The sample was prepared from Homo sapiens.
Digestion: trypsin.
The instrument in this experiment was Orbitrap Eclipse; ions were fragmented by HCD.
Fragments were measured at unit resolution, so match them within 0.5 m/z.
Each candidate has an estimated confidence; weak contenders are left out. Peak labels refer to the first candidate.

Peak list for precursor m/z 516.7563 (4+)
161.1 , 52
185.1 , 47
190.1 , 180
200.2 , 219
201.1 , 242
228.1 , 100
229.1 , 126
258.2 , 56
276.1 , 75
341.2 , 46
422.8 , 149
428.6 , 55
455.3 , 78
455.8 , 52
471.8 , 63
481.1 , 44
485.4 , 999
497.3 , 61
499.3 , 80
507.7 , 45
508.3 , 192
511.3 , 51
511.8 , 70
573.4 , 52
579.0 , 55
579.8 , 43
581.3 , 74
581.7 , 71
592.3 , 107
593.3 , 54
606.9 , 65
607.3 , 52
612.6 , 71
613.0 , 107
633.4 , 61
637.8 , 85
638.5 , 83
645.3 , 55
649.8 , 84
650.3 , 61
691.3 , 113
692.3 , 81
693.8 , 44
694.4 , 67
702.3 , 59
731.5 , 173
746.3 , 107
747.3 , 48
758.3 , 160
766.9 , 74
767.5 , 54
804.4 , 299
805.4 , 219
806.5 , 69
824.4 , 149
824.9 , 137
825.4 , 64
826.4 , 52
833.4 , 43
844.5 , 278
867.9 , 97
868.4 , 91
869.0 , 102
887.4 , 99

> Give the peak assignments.
201.1 is a2; 229.1 is b2; 581.3 is y9(2+); 613.0 is y15(3+); 637.8 is y10(2+); 766.9 is y12(2+); 824.4 is y13(2+); 867.9 is y14(2+)

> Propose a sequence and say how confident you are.
VETSDEEIHDLHQRIDK 0.99

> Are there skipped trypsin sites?
Yes: after R14 (1 in all).

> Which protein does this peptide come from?
Epoxide hydrolase 1 (EPHX1, P07099), residues 53 to 69.

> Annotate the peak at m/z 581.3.
The annotation at m/z 581.3 is y9(2+), which stands for the last 9 residues (HDLHQRIDK), charge 2+.

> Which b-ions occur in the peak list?
b2.